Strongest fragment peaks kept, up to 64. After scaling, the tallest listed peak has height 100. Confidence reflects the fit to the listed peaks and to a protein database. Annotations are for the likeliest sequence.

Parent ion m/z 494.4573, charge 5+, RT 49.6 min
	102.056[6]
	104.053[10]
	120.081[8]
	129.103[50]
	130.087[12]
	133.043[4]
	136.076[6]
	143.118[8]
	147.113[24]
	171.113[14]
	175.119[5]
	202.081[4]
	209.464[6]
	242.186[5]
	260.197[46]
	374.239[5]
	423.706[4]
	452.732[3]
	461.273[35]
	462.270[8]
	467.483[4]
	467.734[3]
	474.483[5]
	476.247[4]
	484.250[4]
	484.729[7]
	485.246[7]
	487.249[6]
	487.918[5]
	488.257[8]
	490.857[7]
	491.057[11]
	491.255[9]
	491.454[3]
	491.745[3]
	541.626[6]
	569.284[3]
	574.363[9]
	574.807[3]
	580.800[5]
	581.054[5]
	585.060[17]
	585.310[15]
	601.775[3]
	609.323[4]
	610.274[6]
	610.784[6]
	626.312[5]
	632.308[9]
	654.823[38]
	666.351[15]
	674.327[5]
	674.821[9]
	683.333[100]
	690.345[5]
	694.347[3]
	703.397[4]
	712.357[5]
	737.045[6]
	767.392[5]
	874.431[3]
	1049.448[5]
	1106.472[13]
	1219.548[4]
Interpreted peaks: 147.113 is y1, 260.197 is y2, 374.239 is y3, 461.273 is y4, 574.363 is y5, 703.397 is y6, 666.351 is y11++, 541.626 is y13+++, 694.347 is y17+++, 737.045 is y18+++, 130.087 is b3+++, 423.706 is b7++, 569.284 is b9++, 690.345 is b11++, 632.308 is b15+++, 129.103 is y1-H2O, 242.186 is y2-H2O, 874.431 is b14-H2O++, 490.857 is precursor-H2O^5, 491.057 is precursor-NH3^5, 102.056 is E immonium, 104.053 is M immonium, 136.076 is Y immonium, 491.255 is precursor-NH3^5 isotope, 491.454 is precursor-NH3^5 2nd isotope
Assignment: MKKAEEEYKLEKEEEISNLK, probability 0.99
Theoretical neutral mass: 2467.2516 Da
Intensity explained: 44%
Backbone bonds with an ion: 11 of 19
Protein match: Rho-associated protein kinase 1 (ROCK1, Q13464)
Species: Homo sapiens
Measured neutral mass: 2467.250 Da
Stretches of unproven order: M1-K2, A4-E7, Y8-K9, L10-E11, K12-E14

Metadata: Taxonomy: Homo sapiens. Protein digestion was performed with trypsin. Dissociation method: HCD.